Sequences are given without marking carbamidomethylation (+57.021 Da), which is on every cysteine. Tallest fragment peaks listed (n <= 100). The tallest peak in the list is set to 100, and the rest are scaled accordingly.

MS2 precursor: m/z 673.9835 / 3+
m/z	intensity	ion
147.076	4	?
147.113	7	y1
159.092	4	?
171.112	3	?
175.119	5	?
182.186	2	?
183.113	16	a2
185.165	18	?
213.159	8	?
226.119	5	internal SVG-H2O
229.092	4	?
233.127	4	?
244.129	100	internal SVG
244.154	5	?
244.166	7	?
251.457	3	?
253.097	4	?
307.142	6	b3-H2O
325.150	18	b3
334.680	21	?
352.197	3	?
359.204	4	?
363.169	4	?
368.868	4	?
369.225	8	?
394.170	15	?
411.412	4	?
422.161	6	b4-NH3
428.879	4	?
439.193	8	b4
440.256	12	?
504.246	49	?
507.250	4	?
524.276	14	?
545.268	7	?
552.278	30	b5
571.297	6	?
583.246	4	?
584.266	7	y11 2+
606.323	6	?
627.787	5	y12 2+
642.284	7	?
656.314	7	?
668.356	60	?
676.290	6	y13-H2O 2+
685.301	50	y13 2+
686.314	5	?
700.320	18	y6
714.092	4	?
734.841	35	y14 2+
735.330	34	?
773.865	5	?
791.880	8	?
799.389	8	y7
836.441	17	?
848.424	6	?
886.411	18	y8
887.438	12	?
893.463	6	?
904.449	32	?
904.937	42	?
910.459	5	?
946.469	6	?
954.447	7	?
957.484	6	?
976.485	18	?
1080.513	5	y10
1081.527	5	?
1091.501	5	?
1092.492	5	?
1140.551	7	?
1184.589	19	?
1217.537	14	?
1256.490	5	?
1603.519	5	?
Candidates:
#1 (pyro)-QVNNLVDSSGHSVGCHAQK 0.99
Modified residues: cyclisation to pyroglutamate on the N-terminus; Chemical formula: C82H130N28O30S; Precursor mass error: +2.9 ppm; Intensity explained: 37%; Organism: Homo sapiens; Precursor neutral mass: 2018.929 Da; Order not fixed by the main ion series: Q1-N3, G10-H11, G14-Q18

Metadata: The specimen is from Homo sapiens. Sample details: strain: U2OS; treatment: hydroxyurea; time: 24 h; extract: His10-SUMO-2 conjugate purification (denaturing). Digestion of the proteins employed trypsin. For these spectra the fragmentation method was HCD.